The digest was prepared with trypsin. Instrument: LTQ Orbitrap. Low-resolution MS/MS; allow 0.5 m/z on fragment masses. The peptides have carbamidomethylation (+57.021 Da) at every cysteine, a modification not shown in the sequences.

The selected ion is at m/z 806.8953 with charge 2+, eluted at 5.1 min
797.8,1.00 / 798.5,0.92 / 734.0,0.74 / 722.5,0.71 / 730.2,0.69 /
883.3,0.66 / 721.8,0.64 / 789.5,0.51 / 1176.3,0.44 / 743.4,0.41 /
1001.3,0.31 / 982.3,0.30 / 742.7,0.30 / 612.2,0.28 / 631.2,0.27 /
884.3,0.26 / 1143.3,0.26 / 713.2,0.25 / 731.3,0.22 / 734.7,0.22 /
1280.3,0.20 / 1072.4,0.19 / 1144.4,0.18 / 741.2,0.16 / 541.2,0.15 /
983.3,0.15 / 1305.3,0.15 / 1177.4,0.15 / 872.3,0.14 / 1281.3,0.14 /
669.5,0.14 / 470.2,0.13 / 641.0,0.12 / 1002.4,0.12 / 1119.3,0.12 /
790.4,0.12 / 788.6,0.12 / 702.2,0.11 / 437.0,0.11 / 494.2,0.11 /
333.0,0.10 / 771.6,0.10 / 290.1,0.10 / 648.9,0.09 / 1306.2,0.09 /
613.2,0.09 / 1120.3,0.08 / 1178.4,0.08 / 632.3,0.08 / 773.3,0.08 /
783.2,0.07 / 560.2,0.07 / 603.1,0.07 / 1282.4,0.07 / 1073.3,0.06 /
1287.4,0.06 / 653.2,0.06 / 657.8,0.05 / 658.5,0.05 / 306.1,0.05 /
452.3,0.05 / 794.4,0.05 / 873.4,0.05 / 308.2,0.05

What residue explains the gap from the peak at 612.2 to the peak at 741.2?
The observed gap, 129.0, agrees with the residue mass of glutamate (E), 129.0.

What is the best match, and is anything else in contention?
AVHEGHVAAEAAHGEK (prob. 99%)

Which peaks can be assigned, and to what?
b3-H2O+ at 290.1, b3+ at 308.2, y3+ at 333.0, b4+ at 437.0, y4+ at 470.2, b5+ at 494.2, y5+ at 541.2, y11++ at 560.2, a6+ at 603.1, y6+ at 612.2, b6+ at 631.2, b6+ isotope at 632.3, y13++ at 653.2, a7+ at 702.2, y14++ at 721.8, b7+ at 730.2, b7+ isotope at 731.3, b15++ at 734.0, y7+ at 741.2, a8+ at 773.3, b8-H2O+ at 783.2, y8-H2O+ at 794.4, p-H2O++ at 797.8, b9+ at 872.3, b9+ isotope at 873.4, y9+ at 883.3, y9+ isotope at 884.3, y10+ at 982.3, b10+ at 1001.3, b10+ isotope at 1002.4, b11+ at 1072.4, b11+ isotope at 1073.3, y11+ at 1119.3, y11+ isotope at 1120.3, b12+ at 1143.3, b12+ isotope at 1144.4, y12+ at 1176.3, y12+ isotope at 1177.4, b13+ at 1280.3, b13+ isotope at 1281.3, y13-H2O+ at 1287.4, y13+ at 1305.3, y13+ isotope at 1306.2

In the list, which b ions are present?
b3, b4, b5, b6, b7, b9, b10, b11, b12, b13 and b15.

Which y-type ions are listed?
y3, y4, y5, y6, y7, y9, y10, y11, y12, y13 and y14.